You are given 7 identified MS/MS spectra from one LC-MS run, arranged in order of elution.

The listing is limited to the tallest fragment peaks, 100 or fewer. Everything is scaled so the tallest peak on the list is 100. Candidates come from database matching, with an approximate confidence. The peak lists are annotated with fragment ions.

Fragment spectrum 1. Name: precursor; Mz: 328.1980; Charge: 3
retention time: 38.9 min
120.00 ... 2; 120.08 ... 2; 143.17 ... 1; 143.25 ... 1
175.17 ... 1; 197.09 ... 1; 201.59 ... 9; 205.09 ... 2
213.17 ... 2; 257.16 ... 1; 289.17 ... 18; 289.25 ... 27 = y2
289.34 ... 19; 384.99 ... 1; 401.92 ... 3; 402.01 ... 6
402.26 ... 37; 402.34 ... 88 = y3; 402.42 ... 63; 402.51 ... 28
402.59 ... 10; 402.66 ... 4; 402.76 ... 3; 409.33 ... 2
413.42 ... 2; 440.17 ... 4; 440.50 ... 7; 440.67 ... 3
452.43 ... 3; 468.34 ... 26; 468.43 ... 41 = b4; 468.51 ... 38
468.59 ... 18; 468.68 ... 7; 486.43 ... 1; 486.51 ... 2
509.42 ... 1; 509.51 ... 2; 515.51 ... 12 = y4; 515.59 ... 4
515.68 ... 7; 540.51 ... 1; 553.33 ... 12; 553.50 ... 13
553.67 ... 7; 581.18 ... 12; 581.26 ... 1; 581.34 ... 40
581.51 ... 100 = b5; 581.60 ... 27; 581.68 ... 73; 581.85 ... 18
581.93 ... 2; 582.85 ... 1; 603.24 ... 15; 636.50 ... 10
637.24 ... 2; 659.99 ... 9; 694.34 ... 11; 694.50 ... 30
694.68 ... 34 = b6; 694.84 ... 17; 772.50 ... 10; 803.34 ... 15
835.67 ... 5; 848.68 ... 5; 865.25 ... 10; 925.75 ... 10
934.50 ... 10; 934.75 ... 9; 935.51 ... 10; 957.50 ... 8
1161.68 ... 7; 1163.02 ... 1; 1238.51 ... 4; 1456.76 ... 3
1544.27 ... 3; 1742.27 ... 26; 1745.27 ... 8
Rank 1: DRPVLLNR
Confidence: fairly high, 90%
Next best: n/a
Share of listed intensity explained: 28%

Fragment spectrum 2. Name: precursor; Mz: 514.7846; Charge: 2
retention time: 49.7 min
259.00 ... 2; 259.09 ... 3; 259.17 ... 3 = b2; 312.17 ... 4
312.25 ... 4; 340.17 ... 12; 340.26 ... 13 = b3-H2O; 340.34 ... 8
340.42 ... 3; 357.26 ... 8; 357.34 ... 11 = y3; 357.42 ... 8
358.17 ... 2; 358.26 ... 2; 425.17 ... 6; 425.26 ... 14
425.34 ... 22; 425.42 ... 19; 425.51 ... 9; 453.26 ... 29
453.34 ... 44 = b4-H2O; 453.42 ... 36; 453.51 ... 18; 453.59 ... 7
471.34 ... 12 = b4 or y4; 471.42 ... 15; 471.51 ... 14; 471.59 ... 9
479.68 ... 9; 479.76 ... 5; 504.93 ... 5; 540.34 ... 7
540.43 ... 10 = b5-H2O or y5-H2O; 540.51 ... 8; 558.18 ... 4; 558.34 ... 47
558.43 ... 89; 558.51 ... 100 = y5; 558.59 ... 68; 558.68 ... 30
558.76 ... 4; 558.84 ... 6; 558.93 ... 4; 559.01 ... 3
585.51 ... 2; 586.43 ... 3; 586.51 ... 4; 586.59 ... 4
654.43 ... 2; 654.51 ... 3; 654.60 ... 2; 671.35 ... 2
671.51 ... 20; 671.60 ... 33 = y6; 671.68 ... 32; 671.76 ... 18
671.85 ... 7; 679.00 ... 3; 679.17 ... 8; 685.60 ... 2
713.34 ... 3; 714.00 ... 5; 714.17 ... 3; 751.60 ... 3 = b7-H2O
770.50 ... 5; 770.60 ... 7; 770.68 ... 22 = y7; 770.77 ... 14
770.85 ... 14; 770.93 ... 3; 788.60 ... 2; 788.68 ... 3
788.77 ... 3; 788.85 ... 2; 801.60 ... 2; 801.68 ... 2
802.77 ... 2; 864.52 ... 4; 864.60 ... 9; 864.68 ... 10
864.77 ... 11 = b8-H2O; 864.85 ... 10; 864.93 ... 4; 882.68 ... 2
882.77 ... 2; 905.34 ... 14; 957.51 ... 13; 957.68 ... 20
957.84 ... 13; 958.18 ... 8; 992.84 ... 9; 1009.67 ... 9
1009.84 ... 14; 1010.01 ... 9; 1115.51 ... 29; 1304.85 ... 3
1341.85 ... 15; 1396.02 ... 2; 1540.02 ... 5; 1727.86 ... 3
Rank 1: EEVISNPIK
Confidence: fairly high, 90%
Next best: n/a
Share of listed intensity explained: 22%

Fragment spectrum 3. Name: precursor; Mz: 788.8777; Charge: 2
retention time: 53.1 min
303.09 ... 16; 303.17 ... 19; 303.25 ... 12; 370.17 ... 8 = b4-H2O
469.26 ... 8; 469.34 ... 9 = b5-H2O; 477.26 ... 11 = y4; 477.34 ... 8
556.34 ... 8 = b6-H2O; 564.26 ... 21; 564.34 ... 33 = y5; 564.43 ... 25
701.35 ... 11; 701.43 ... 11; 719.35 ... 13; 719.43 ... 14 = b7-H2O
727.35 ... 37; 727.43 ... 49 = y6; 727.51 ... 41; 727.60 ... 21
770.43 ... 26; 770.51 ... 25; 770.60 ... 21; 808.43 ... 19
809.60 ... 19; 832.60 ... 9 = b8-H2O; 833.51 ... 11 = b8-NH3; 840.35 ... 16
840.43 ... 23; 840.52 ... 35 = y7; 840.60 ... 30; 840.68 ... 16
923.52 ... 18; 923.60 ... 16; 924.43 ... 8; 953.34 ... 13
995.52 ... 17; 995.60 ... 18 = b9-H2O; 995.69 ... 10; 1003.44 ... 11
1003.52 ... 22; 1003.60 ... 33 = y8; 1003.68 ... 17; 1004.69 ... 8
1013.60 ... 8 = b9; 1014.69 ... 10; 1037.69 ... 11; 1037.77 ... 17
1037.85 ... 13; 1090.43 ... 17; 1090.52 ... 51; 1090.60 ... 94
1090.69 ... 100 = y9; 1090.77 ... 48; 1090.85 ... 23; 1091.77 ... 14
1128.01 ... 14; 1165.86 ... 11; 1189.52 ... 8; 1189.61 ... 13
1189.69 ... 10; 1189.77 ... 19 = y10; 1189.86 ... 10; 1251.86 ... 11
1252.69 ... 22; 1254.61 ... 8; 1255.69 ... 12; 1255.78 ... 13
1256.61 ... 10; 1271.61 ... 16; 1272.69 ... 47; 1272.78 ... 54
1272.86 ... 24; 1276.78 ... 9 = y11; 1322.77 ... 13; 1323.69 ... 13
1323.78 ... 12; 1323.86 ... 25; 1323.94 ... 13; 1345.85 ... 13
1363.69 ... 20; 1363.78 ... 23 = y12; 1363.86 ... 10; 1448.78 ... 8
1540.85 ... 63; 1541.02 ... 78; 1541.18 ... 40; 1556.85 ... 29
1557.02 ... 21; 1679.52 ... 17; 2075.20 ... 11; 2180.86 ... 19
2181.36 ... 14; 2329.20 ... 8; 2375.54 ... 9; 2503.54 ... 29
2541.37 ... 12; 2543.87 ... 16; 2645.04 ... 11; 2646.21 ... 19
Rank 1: VNSSVSYLYSSNEK
Confidence: fairly high, 90%
Next best: n/a
Share of listed intensity explained: 19%

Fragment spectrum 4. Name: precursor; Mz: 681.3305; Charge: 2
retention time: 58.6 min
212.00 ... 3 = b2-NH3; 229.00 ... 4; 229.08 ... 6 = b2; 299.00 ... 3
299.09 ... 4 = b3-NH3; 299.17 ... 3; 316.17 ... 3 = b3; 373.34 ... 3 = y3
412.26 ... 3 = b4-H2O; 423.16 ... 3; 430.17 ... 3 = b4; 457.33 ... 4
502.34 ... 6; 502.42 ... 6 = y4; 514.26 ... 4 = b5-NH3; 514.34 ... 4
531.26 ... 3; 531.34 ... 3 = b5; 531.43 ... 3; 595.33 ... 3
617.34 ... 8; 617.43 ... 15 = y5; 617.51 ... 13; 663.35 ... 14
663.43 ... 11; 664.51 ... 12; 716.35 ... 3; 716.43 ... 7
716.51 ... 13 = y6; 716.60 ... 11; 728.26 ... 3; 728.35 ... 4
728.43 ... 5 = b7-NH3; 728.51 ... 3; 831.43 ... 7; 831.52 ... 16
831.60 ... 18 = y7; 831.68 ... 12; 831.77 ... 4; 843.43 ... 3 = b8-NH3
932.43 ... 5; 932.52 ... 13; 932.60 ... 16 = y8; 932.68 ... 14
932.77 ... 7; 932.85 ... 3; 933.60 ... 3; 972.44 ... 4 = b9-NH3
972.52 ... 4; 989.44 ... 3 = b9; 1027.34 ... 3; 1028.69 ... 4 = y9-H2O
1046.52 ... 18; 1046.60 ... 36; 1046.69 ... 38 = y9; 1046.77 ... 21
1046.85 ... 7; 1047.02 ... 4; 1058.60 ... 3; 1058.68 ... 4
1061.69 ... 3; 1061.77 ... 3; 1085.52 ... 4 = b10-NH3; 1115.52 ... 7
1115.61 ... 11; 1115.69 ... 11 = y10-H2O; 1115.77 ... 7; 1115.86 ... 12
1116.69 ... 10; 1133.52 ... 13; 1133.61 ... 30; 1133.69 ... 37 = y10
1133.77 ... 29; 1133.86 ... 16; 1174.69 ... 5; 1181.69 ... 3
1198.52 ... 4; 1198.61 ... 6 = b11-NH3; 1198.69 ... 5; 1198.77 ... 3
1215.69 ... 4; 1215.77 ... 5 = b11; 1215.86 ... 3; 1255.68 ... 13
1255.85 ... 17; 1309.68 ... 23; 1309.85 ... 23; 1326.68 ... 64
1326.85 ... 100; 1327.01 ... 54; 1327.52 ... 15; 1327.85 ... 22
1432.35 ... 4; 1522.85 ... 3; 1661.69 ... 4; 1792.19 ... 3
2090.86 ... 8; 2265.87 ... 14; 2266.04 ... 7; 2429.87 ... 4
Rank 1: NNSNTDVDELLK
Confidence: fairly high, 90%
Next best: n/a
Share of listed intensity explained: 20%

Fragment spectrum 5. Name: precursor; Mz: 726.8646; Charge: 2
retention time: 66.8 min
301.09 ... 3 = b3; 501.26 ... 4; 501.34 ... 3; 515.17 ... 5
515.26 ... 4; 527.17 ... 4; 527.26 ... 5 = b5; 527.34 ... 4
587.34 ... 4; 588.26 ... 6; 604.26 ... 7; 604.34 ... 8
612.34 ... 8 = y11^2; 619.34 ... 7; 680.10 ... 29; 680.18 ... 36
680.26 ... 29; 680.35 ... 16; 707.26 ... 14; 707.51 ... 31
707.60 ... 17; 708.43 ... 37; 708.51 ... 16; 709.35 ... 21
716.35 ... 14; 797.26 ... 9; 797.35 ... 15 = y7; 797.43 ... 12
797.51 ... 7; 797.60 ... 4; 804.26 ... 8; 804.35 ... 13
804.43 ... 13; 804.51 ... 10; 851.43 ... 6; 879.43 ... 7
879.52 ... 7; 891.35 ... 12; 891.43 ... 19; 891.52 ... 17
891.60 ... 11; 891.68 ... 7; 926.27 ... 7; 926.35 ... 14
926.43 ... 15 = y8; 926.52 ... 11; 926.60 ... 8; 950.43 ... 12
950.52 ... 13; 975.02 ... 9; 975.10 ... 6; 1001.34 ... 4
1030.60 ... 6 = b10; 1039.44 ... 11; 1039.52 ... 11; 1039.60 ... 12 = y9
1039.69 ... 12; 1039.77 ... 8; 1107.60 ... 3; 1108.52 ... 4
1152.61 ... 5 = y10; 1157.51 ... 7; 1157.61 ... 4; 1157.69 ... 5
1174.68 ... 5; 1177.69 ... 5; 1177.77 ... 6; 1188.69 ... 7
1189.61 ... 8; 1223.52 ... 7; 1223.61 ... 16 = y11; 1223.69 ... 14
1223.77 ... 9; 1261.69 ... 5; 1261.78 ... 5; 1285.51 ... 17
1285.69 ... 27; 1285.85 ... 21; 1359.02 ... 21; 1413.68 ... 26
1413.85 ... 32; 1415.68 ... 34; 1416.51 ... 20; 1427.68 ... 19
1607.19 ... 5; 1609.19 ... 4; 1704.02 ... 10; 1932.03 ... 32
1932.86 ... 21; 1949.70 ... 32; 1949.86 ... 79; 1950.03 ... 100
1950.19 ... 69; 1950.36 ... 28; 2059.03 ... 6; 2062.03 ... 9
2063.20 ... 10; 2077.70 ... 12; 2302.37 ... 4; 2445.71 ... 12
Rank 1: TQALLEASTDEFK
Confidence: fairly high, 90%
Next best: n/a
Share of listed intensity explained: 6%

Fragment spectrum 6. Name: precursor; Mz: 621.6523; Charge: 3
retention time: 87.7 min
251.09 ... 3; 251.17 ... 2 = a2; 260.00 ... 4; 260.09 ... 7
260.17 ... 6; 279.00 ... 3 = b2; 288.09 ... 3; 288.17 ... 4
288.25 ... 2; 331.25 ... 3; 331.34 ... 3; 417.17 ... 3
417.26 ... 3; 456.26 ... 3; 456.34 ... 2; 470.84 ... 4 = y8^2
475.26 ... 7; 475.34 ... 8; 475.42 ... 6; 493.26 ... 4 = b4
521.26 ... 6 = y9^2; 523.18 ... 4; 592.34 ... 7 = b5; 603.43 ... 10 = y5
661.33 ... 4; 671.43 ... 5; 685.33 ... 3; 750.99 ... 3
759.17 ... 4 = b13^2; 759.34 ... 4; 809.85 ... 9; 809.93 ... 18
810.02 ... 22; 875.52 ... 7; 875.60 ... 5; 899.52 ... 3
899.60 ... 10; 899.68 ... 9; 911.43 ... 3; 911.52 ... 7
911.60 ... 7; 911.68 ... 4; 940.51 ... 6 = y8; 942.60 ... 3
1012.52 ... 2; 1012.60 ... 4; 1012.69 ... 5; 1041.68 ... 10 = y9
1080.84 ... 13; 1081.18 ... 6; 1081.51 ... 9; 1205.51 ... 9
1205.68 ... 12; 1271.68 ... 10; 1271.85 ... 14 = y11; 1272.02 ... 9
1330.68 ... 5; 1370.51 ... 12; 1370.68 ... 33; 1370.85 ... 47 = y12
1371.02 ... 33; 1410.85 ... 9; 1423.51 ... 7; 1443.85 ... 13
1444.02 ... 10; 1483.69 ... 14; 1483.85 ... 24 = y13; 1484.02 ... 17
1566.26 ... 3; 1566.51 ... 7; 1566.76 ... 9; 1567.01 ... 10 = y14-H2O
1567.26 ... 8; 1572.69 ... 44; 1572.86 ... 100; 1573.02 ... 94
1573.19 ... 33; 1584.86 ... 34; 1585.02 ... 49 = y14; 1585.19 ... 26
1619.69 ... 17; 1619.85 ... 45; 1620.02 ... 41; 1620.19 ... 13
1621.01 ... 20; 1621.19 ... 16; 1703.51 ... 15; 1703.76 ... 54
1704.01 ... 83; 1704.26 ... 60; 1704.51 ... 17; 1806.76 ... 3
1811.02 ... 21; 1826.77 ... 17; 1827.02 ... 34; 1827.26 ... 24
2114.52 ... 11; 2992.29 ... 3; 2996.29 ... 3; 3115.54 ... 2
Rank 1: DYTIVMVTHSLQQATR
Confidence: fairly high, 90%
Next best: n/a
Share of listed intensity explained: 13%

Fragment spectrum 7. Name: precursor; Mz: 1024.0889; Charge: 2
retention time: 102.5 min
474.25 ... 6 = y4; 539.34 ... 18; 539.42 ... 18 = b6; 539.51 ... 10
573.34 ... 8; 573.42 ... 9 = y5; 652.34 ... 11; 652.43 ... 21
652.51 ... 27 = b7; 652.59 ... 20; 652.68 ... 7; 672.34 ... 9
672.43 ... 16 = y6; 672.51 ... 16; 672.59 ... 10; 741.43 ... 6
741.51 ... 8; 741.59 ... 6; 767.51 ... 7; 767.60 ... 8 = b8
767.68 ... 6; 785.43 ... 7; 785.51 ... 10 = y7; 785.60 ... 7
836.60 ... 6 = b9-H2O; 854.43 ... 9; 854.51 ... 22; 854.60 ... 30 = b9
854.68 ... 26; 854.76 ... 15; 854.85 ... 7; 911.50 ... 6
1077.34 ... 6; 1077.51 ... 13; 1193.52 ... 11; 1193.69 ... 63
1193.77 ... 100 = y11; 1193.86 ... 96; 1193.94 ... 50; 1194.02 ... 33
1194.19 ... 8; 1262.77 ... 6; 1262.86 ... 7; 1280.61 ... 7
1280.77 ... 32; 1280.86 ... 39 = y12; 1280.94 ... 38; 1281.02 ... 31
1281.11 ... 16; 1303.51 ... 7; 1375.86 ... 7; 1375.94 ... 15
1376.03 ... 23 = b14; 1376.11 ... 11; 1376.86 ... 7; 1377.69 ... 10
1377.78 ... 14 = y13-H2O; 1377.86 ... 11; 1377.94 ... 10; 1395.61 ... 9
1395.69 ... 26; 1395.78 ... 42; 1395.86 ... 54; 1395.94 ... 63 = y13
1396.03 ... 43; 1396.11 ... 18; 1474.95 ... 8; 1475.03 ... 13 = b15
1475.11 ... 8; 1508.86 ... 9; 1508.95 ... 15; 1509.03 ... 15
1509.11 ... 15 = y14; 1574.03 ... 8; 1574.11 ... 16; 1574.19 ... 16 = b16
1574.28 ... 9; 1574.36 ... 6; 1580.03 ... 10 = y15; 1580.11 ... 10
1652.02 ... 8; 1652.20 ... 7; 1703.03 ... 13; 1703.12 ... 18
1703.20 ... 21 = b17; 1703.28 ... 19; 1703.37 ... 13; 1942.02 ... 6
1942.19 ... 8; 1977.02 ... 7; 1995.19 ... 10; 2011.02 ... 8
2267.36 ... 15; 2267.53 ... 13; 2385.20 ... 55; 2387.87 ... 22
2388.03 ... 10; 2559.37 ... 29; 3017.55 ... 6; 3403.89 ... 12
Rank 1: GLILAAIDSPDPVIVVEPTK
Confidence: fairly high, 90%
Next best: n/a
Share of listed intensity explained: 25%

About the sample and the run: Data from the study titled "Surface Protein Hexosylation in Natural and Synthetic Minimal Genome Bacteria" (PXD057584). The study's record names Mycoplasmoides genitalium G37 and Mycoplasma mycoides subsp. capri str. GM12. Stationary-phase cells grown in SP4 with maltose, PBS-washed, osmotically lysed, membranes pelleted at 36,000 x g; Rapigest, reduction/alkylation, trypsin/Lys-C digest, C18 cleanup; nanoLC C18 on Orbitrap Velos Pro, top-18 CID DDA. Conditions of this sample: strain: JCVI-Syn3A; material: membrane-enriched cell fraction; genotype: synthetic minimal genome; medium: SP4 medium with 3 mg/mL maltose; time: stationary phase; extract: trypsin/Lys-C digest, C18 cleanup. The protease here was trypsin. Spectrometer: LTQ Orbitrap Velos Pro. Expect fragment mass errors of up to 0.5 m/z.